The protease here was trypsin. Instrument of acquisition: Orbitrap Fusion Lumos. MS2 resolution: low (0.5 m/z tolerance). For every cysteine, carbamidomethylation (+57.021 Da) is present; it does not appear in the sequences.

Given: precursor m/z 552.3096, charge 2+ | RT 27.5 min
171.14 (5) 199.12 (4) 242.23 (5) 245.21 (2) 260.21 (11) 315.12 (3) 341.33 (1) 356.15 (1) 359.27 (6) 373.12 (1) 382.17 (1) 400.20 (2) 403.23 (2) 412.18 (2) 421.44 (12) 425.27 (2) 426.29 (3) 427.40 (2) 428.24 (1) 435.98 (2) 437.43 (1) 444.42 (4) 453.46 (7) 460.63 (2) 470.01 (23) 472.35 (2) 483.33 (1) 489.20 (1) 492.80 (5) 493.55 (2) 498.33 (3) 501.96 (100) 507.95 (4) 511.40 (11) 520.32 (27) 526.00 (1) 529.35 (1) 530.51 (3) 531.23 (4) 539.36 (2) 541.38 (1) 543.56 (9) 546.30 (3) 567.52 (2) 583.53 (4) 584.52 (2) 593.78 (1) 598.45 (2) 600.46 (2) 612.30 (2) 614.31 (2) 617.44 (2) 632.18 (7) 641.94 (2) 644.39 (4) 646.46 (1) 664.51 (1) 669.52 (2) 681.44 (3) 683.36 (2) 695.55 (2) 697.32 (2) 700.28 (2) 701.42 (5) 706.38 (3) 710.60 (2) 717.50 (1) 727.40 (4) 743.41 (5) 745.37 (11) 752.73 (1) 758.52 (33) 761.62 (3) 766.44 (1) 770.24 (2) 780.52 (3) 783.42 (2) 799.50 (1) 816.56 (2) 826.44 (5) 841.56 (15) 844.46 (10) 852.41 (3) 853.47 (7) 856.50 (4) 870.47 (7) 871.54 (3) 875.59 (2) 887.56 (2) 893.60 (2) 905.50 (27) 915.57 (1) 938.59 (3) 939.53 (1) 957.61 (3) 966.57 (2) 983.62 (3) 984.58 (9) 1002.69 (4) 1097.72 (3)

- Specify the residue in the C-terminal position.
  It is lysine (K).

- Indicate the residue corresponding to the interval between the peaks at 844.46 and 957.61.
  Peak-to-peak difference 113.15; matches leucine or isoleucine (L/I), residue mass 113.08.

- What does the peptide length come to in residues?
  Its length is 10 residues.

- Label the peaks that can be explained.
  171.14 a2, 199.12 b2, 242.23 y2-H2O, 260.21 y2, 359.27 y3, 403.23 b4, 472.35 y4, 501.96 y9++, 543.56 p-H2O++, 632.18 b6, 701.42 y6, 727.40 b7-H2O, 745.37 b7, 758.52 y7, 826.44 b8-H2O, 844.46 b8, 905.50 y8, 957.61 b9, 984.58 y9-H2O, 1002.69 y9

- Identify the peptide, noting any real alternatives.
  TPM(+15.99)GTQIVLK
Confidence in the match: high, 99%

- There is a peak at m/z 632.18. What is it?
  Peak m/z 632.18 -> b6: the first 6 residues (TPMGTQ), charge 1+.

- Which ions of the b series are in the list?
  b2, b4, b6, b7, b8 and b9.